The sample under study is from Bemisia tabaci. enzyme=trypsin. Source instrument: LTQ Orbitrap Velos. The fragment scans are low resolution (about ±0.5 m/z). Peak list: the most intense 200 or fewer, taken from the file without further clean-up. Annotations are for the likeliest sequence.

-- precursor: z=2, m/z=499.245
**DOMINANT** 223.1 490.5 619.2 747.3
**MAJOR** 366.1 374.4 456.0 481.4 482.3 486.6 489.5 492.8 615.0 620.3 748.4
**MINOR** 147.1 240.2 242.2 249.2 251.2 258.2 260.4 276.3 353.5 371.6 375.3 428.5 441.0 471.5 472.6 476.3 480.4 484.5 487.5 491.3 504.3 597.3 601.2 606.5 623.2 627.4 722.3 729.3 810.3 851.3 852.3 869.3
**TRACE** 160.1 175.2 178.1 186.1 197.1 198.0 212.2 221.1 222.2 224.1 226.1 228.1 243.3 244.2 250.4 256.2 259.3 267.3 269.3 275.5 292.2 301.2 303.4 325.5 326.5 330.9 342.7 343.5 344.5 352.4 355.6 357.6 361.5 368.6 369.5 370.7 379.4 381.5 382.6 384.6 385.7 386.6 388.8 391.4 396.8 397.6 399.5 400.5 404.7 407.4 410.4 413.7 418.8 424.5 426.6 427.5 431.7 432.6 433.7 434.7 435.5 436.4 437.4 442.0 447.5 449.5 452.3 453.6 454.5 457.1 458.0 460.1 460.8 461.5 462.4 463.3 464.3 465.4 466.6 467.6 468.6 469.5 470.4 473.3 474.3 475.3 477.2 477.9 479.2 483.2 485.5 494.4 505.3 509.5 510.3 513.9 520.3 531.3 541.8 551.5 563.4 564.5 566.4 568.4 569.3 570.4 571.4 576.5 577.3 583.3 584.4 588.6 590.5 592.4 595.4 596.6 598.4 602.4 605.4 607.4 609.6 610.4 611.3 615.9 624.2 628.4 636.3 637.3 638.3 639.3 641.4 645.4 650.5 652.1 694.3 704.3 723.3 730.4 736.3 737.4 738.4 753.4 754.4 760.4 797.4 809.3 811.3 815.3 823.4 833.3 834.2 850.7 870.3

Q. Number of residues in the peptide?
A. Its length is 8 residues.

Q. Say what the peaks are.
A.
147.1 → y1
223.1 → a2
251.2 → b2
374.4 → y6^2+
456.0 → y7^2+
490.5 → p-H2O^2+
504.3 → y4
505.3 → y4 M+1
601.2 → y5-H2O
602.4 → y5-H2O M+1
619.2 → y5
620.3 → y5 M+1
623.2 → b5
624.2 → b5 M+1
704.3 → b6-H2O
722.3 → b6
723.3 → b6 M+1
729.3 → y6-H2O
747.3 → y6
748.4 → y6 M+1
833.3 → b7-H2O
851.3 → b7
852.3 → b7 M+1

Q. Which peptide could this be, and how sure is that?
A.
1) SYKDEVEK | 0.99